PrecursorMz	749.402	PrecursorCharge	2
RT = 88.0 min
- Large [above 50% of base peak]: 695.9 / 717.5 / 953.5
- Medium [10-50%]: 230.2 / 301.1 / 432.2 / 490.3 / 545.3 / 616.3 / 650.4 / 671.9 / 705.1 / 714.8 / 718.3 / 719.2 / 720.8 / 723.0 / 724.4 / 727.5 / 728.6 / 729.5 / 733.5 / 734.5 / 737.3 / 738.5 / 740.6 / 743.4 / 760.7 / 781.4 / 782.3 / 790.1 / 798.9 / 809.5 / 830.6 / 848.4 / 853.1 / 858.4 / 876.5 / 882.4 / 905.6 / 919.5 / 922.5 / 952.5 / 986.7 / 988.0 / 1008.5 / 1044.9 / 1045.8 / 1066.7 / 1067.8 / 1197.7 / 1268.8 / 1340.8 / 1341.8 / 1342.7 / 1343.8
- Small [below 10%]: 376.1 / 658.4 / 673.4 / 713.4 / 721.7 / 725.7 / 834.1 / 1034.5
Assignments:
mz,ion
490.3,y3 +GGK(tmt)
650.4,y4 +C(cam)
781.4,y5 +M
882.4,y6 +T
953.5,y7 +A
1066.7,y8 +L
1197.7,y9 +M
301.1,b1 +(tmt)-A
432.2,b2 +M
545.3,b3 +L
616.3,b4 +A
717.5,b5 +T
848.4,b6 +M
1008.5,b7 +C(cam)
830.6,b6-H2O
740.6,precursor-H2O^2
782.3,y5 iso1
1067.8,y8 iso1
What it could be:
#1 (tmt)-AMLATMC(cam)GGK(tmt) - 0.99
PTMs: a TMT 6/10/11-plex tag on the N-terminus, carbamidomethylation on C7 and a TMT 6/10/11-plex tag on K10; Chemical formula: C57[13C]8H114N14[15N]2O17S3; Bonds covered: 7 of 9; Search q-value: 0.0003; Protein: Dystrobrevin beta (DTNB, O60941); Protein positions: 134-143; Species: Homo sapiens; Observed mass: 1496.789 Da; Order taken from the database: G8-K10

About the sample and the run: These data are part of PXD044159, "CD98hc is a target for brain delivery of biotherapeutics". Taxonomy: Homo sapiens. Proteins were cut into peptides with trypsin. Instrument: Orbitrap Fusion; fragmentation: CID. Low-resolution MS/MS; allow 0.5 m/z on fragment masses.